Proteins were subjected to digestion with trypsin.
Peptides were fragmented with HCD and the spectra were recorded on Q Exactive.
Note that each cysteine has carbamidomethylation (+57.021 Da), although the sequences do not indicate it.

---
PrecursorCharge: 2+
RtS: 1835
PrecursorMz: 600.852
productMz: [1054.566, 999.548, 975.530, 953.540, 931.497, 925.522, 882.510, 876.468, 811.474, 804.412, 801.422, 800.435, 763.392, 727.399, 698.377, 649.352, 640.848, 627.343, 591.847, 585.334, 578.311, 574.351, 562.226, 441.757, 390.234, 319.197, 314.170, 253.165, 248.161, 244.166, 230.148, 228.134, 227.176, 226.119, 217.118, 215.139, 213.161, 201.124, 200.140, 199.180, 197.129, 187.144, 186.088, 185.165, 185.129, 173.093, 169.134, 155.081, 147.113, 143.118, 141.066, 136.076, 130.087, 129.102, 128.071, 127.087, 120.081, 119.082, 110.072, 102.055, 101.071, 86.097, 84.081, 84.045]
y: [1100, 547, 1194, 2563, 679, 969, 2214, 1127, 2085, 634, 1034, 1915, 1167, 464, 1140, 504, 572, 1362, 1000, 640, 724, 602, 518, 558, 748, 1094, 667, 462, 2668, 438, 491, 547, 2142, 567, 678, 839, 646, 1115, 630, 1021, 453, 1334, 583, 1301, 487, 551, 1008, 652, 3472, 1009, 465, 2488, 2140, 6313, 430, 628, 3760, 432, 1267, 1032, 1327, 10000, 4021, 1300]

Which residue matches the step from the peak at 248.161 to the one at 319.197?
They sit 71.036 apart, and that matches alanine (A) (residue mass 71.037).

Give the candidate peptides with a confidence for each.
* LRLEDALAATK: almost certain

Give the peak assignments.
  147.113 y1+
  248.161 y2+
  319.197 y3+
  390.234 y4+
  574.351 y6+
  931.497 y9+
  627.343 b5+
  698.377 b6+
  811.474 b7+
  882.510 b8+
  441.757 b8++
  953.540 b9+
  129.102 y1-H2O+
  130.087 y1-NH3+
  230.148 y2-H2O+
  253.165 b2-NH3+
  591.847 precursor-H2O++
  84.045 imm. E-H2O
  84.081 imm. K-NH3
  86.097 imm. L/I
  102.055 imm. E